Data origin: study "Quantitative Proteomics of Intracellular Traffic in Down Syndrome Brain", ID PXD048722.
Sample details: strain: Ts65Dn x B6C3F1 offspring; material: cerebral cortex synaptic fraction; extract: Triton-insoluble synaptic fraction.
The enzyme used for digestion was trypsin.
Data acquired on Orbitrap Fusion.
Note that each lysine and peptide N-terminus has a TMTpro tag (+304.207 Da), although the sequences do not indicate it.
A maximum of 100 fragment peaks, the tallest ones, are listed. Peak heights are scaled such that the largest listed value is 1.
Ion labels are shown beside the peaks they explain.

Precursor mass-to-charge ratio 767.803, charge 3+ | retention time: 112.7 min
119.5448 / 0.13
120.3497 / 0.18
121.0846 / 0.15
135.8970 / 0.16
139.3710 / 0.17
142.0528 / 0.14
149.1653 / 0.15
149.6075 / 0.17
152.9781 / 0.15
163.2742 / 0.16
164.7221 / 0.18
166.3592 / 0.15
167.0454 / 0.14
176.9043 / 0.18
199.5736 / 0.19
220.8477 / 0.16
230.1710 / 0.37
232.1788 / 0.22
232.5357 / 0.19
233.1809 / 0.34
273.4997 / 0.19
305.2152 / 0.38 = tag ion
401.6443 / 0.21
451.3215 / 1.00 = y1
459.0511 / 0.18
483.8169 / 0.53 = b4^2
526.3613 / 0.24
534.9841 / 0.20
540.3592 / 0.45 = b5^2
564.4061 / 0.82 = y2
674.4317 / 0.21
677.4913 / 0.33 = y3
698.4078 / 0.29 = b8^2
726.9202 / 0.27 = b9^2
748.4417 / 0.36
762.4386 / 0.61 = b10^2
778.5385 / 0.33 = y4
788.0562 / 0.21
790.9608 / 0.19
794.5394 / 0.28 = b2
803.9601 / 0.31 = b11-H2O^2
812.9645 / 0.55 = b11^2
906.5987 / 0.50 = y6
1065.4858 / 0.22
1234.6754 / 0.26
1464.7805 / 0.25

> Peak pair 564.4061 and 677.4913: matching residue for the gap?
The separation is 113.0852, consistent with leucine or isoleucine (L/I) at residue mass 113.0841.

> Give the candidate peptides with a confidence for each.
GKATISNDGATILK, secure

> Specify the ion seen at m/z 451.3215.
Peak m/z 451.3215 -> y1: the last residue (K), charge 1+.

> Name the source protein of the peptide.
T-complex protein 1 subunit eta (Cct7, P80313), residues 54 to 67.